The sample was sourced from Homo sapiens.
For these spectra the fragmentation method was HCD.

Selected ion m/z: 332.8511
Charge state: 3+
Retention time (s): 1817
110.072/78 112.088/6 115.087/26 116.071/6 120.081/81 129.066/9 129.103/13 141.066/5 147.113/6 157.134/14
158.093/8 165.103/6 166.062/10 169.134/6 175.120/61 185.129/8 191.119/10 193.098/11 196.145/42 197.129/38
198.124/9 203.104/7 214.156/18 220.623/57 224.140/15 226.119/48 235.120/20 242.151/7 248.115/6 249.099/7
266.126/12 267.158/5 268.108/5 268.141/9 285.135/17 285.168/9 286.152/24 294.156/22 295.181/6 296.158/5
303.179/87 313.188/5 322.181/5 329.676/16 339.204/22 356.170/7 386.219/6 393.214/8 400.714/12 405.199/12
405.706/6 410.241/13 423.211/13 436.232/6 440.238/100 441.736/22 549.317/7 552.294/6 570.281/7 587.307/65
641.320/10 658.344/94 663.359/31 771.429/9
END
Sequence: PQLAFHQR (prob. 0.99)
Molecular formula: C45H69N15O11; Theoretical neutral mass: 995.5301 Da; Protein match: 26S proteasome non-ATPase regulatory subunit 3 (PSMD3, O43242); Taxon: Homo sapiens; Order taken from the database: P1-Q2
Interpreted peaks: 110.072 Imm-H | 112.088 Imm-R-NH3 | 120.081 Imm-F | 157.134 int LA-CO | 158.093 y1-NH3 | 175.120 y1 | 185.129 int LA | 198.124 a2 | 214.156 int QL-CO | 220.623 y3++ | 226.119 b2 | 242.151 int QL | 266.126 int HQ | 285.135 int FH | 285.168 y2-H2O | 286.152 y2-NH3 | 294.156 y4++ | 303.179 y2 | 313.188 int QLA | 322.181 b3-NH3 | 329.676 y5++ | 339.204 b3 | 356.170 int AFH | 386.219 y6++ | 393.214 b4-NH3 | 410.241 b4 | 423.211 y3-NH3 | 440.238 y3 | 441.736 y7-NH3++ | 570.281 y4-NH3 | 587.307 y4 | 641.320 y5-NH3 | 658.344 y5 | 771.429 y6